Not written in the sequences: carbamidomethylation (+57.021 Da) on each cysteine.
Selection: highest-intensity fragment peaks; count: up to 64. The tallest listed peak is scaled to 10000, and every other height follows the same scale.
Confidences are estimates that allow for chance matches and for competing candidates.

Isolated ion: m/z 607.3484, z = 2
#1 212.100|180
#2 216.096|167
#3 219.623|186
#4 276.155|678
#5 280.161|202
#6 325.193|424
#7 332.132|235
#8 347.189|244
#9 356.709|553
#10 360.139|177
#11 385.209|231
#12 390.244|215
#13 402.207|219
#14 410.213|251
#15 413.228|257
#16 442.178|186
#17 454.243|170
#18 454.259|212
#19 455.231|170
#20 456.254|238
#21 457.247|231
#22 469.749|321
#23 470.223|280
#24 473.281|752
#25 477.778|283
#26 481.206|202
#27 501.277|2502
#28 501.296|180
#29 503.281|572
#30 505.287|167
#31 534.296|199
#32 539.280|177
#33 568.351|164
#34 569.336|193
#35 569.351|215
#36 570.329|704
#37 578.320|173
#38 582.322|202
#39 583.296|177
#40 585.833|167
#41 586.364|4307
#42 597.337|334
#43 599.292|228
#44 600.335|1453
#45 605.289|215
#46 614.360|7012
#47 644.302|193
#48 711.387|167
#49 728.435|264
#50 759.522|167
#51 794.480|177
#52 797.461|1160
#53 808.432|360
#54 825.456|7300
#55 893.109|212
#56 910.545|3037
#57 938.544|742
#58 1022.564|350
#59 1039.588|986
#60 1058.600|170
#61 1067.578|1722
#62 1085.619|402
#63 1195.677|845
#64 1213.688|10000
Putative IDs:
1) RGSTVIPNIEK	very strong
Modified residues: none | Molecular formula: C52H92N16O17 | Monoisotopic mass: 1212.6826 Da | Mass error: -0.3 ppm | Bond coverage: 7 of 10 | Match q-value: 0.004 | Residues whose order the peaks leave open: R1-T4
What each peak is:
- y2, 276.16
- y4, 503.28
- y5, 600.34
- b4, 402.21
- b5, 501.28
- b6, 614.36
- b8, 825.46
- b8^2+, 413.23
- b9, 938.54
- b10, 1067.58
- b10^2+, 534.30
- y5-H2O, 582.32
- y7-H2O, 794.48
- y10-H2O, 1039.59
- b6-NH3, 597.34
- b8-NH3, 808.43
- a5, 473.28
- a6, 586.36
- a8, 797.46
- a9, 910.55
- precursor, 1213.69

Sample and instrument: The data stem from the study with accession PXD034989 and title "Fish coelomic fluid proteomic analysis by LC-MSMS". The digest was prepared with trypsin. Measured on timsTOF Pro.